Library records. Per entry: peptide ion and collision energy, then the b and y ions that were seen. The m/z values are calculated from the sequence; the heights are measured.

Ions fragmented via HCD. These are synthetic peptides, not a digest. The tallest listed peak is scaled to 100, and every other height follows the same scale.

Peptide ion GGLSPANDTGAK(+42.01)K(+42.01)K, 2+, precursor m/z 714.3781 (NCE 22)
147.113 <3> y1,
228.134 <6> b3,
315.166 <23> b4,
317.218 <5> y2,
412.219 <2> b5,
483.256 <4> b6,
487.324 <3> y3,
557.299 <100> y10++,
558.361 <1> y4,
597.299 <2> b7,
600.815 <40> y11++,
615.382 <5> y5,
657.357 <3> y12++,
712.326 <3> b8,
716.430 <8> y6,
813.374 <2> b9,
831.457 <6> y7,
941.432 <1> b11,
945.500 <6> y8,
1016.537 <4> y9,
1111.538 <2> b12,
1113.590 <39> y10,
1200.622 <3> y11,
1281.643 <2> b13

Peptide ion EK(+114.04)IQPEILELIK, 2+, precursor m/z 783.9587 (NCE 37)
147.113 <18> y1,
260.197 <15> y2,
372.188 <32> b2,
373.281 <17> y3,
476.759 <2> b7++,
477.797 <3> y8++,
485.272 <31> b3,
502.324 <20> y4,
533.301 <1> b8++,
613.330 <3> b4,
615.408 <21> y5,
728.492 <12> y6,
857.534 <6> y7,
952.510 <4> b7,
954.587 <100> y8,
1082.646 <16> y9,
1194.636 <2> b9,
1195.730 <22> y10

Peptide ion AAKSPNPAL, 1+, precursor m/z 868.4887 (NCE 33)
203.139 <2> y2,
271.176 <12> b3,
300.192 <100> y3,
358.208 <28> b4,
414.235 <8> y4,
455.261 <6> b5,
511.287 <49> y5,
569.304 <24> b6,
598.320 <16> y6,
666.357 <2> b7,
726.414 <9> y7,
737.394 <8> b8,
797.452 <2> y8

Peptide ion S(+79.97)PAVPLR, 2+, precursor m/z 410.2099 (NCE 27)
175.119 <6> y1,
242.666 <1> y4++,
265.058 <3> b2,
326.711 <28> y6++,
336.096 <6> b3,
385.256 <56> y3,
484.324 <100> y4,
555.361 <29> y5,
652.414 <5> y6

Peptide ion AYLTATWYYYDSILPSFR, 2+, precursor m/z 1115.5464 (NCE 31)
175.119 <7> y1,
235.108 <30> b2,
322.187 <2> y2,
348.192 <12> b3,
409.219 <4> y3,
449.239 <11> b4,
506.272 <100> y4,
520.277 <6> b5,
619.356 <33> y5,
621.324 <5> b6,
732.440 <6> y6,
807.404 <3> b7,
819.472 <34> y7,
934.499 <17> y8,
970.467 <3> b8,
1097.563 <27> y9,
1260.626 <38> y10,
1423.689 <38> y11,
1609.769 <12> y12,
1611.737 <6> b13,
1710.816 <8> y13,
1781.853 <2> y14

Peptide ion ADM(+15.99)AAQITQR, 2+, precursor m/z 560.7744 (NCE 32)
175.119 <49> y1,
187.071 <18> b2,
303.178 <17> y2,
334.107 <59> b3,
404.225 <59> y3,
405.144 <30> b4,
467.742 <17> y8++,
476.181 <14> b5,
517.309 <54> y4,
645.368 <100> y5,
716.405 <95> y6,
787.442 <81> y7

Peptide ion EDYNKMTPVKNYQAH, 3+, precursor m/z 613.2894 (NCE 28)
156.077 <100> y1,
227.114 <20> y2,
245.077 <20> b2,
380.690 <20> y6++,
478.751 <40> y8++,
518.236 <10> y4,
529.275 <15> y9++,
594.795 <15> y10++,
632.279 <45> y5,
658.843 <15> y11++,
715.864 <15> y12++,
742.348 <5> b12++,
760.374 <25> y6,
781.319 <5> b6,
797.396 <25> y13++,
841.896 <10> b14++,
854.909 <10> y14++,
882.366 <20> b7,
956.495 <20> y8,
1078.487 <10> b9

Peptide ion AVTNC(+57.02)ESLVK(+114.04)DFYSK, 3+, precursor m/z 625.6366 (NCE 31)
147.113 <26> y1,
171.113 <71> b2,
199.108 <2> y3++,
234.145 <37> y2,
272.160 <8> b3,
397.208 <24> y3,
451.224 <22> y6++,
500.759 <25> y7++,
544.277 <35> y4,
557.301 <7> y8++,
600.817 <3> y9++,
659.304 <61> y5,
665.338 <3> y10++,
745.353 <46> y11++,
802.375 <20> y12++,
852.898 <64> y13++,
901.441 <100> y6,
902.433 <35> y14++,
1000.510 <51> y7,
1113.594 <18> y8,
1200.626 <34> y9,
1329.668 <15> y10,
1489.699 <9> y11

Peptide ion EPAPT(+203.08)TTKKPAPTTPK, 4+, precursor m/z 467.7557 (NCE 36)
147.113 <20> y1,
227.103 <2> b2,
244.166 <81> y2,
272.160 <12> y5++,
345.213 <11> y3,
356.205 <21> y7++,
420.253 <6> y8++,
484.300 <2> y9++,
543.314 <68> y5,
585.348 <18> y11++,
614.351 <21> y6,
711.404 <100> y7,
839.499 <18> y8,
967.594 <3> y9,
1068.641 <3> y10,
1169.689 <2> y11

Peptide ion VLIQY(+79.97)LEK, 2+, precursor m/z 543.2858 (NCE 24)
147.113 <5> y1,
213.160 <59> b2,
276.155 <3> y2,
326.244 <7> b3,
380.667 <1> y5++,
389.239 <3> y3,
437.210 <52> y6++,
454.302 <2> b4,
493.752 <15> y7++,
632.269 <15> y4,
697.332 <2> b5,
760.328 <37> y5,
810.416 <2> b6,
873.412 <100> y6,
939.459 <3> b7,
986.496 <13> y7

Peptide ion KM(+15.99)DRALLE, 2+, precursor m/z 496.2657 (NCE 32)
148.060 <83> y1,
261.145 <61> y2,
274.136 <3> b4++,
276.138 <3> b2,
309.655 <7> b5++,
366.197 <75> b6++,
374.229 <2> y3,
391.165 <3> b3,
422.739 <69> b7++,
547.266 <5> b4,
601.367 <20> y5,
618.303 <12> b5,
716.394 <92> y6,
731.387 <73> b6,
844.471 <25> b7,
863.429 <100> y7

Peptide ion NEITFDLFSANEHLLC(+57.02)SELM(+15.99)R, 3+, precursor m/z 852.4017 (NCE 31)
175.119 <7> y1,
244.093 <100> b2,
322.154 <3> y2,
357.177 <44> b3,
435.238 <5> y3,
458.225 <11> b4,
564.281 <2> y4,
587.789 <5> y9++,
651.313 <6> y5,
652.310 <5> y10++,
709.332 <3> y11++,
720.320 <3> b6,
744.850 <7> y12++,
788.366 <23> y13++,
811.344 <13> y6,
861.901 <27> y14++,
918.443 <21> y15++,
924.428 <18> y7,
975.956 <21> y16++,
1037.512 <11> y8,
1049.490 <25> y17++,
1100.014 <39> y18++,
1156.556 <17> y19++,
1174.571 <10> y9,
1303.613 <3> y10,
1417.656 <3> y11,
1575.725 <4> y13

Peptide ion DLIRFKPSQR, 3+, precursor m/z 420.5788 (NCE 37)
175.119 <30> y1,
229.118 <12> b2,
244.135 <18> y4++,
303.178 <9> y2,
342.202 <2> b3,
390.210 <54> y3,
459.767 <9> y7++,
487.262 <100> y4,
498.303 <17> b4,
516.309 <38> y8++,
572.851 <5> y9++,
615.357 <5> y5,
645.372 <2> b5,
762.426 <7> y6,
773.467 <8> b6

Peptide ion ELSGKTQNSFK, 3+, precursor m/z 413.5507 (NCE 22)
147.113 <2> y1,
243.134 <1> b2,
294.181 <1> y2,
312.161 <4> y5++,
381.213 <2> y3,
426.732 <5> y7++,
455.243 <23> y8++,
495.256 <5> y4,
498.759 <100> y9++,
555.301 <2> y10++,
623.315 <1> y5,
724.362 <4> y6